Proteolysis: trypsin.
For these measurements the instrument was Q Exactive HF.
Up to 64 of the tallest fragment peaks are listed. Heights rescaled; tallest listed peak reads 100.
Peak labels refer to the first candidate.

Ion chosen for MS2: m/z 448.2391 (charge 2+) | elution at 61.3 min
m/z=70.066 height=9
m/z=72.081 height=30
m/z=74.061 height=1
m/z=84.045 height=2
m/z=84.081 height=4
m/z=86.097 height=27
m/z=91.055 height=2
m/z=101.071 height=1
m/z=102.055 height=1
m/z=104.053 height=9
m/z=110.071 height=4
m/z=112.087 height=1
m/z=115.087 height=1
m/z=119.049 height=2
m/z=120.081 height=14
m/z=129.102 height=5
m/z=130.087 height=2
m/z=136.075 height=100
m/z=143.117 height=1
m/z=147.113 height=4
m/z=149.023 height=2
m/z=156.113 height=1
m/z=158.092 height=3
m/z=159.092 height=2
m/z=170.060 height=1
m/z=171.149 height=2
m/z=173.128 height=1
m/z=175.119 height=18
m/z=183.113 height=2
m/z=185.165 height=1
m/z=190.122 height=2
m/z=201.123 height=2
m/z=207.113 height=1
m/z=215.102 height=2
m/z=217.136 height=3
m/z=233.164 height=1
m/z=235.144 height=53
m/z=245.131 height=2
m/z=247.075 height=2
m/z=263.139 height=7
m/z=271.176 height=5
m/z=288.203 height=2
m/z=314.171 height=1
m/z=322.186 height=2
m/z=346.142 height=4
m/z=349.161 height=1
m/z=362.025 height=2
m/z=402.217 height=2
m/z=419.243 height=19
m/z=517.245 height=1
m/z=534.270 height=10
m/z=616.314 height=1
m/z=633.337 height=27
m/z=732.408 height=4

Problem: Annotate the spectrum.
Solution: 175.12 = y1, 288.20 = y2, 419.24 = y3, 534.27 = y4, 633.34 = y5, 732.41 = y6, 263.14 = b2, 158.09 = y1-NH3, 271.18 = y2-NH3, 402.22 = y3-NH3, 517.25 = y4-NH3, 616.31 = y5-NH3, 245.13 = b2-H2O, 235.14 = a2, 215.10 = int(VD), 247.08 = int(DM), 314.17 = int(VVD), 346.14 = int(VDM), 72.08 = Imm-V, 86.10 = Imm-L/I, 104.05 = Imm-M, 112.09 = Imm-R-NH3, 136.08 = Imm-Y

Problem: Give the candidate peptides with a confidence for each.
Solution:
- YVVDMIR, very high, 98%

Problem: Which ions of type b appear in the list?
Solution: b2.

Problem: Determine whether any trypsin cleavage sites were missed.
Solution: Zero.